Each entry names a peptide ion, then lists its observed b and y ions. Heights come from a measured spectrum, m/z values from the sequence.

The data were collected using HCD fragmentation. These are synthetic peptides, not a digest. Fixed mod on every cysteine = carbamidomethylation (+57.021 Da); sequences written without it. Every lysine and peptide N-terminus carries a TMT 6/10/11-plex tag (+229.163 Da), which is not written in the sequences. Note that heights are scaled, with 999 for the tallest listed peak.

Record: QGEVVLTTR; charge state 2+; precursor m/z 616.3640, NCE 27
[175.119, 999] = y1,[276.167, 130] = y2,[358.229, 879] = b1,[377.214, 100] = y3,[415.250, 90] = b2
[490.298, 100] = y4,[544.293, 440] = b3,[589.367, 90] = y5,[643.361, 300] = b4,[688.435, 310] = y6
[742.430, 400] = b5,[855.514, 300] = b6,[874.499, 430] = y8,[956.561, 140] = b7,[1057.609, 130] = b8

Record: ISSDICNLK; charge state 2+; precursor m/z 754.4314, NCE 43
[343.254, 519] = b1,[376.276, 559] = y1,[430.286, 200] = b2,[489.360, 210] = y2,[517.318, 80] = b3
[603.403, 160] = y3,[632.345, 999] = b4,[763.433, 210] = y4,[876.517, 140] = y5,[905.460, 140] = b6
[1019.503, 160] = b7,[1078.576, 30] = y7,[1132.587, 40] = b8,[1165.608, 100] = y8

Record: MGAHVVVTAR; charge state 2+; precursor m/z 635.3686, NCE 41
[175.119, 749] = y1,[246.156, 125] = y2,[347.204, 107] = y3,[361.211, 196] = b1,[363.202, 874] = b5++
[391.238, 36] = y7++,[412.736, 303] = b6++,[418.232, 250] = b2,[446.272, 107] = y4,[462.270, 71] = b7++
[489.269, 678] = b3,[545.341, 196] = y5,[626.328, 999] = b4,[644.409, 161] = y6,[725.397, 392] = b5
[781.468, 178] = y7,[824.465, 268] = b6,[852.505, 71] = y8,[909.526, 303] = y9,[923.533, 89] = b7
[1024.581, 18] = b8

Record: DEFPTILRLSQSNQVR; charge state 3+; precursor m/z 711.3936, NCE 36
[175.119, 999] = y1,[274.187, 74] = y2,[345.197, 407] = b1,[402.246, 37] = y3,[474.240, 555] = b2
[516.289, 74] = y4,[544.302, 37] = y9++,[600.844, 74] = y10++,[601.343, 370] = b8++,[603.321, 259] = y5
[621.308, 851] = b3,[657.386, 74] = y11++,[657.885, 111] = b9++,[701.401, 185] = b10++,[718.361, 37] = b4
[731.379, 222] = y6,[756.436, 333] = y13++,[765.430, 222] = b11++,[808.946, 185] = b12++,[818.411, 666] = y7
[819.409, 888] = b5,[829.970, 518] = y14++,[865.967, 518] = b13++,[894.492, 592] = y15++,[929.997, 518] = b14++
[931.496, 777] = y8,[932.493, 666] = b6,[979.531, 333] = b15++,[1045.577, 148] = b7

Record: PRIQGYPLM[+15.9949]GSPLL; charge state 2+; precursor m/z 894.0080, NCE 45
[132.102, 41] = y1,[245.186, 422] = y2,[342.239, 237] = y3,[429.271, 21] = y4,[483.324, 299] = b2
[521.306, 999] = b7++,[577.848, 412] = b8++,[596.408, 103] = b3,[651.366, 41] = b9++,[724.467, 124] = b4
[781.488, 381] = b5,[944.552, 639] = b6,[1041.604, 51] = b7,[1154.688, 82] = b8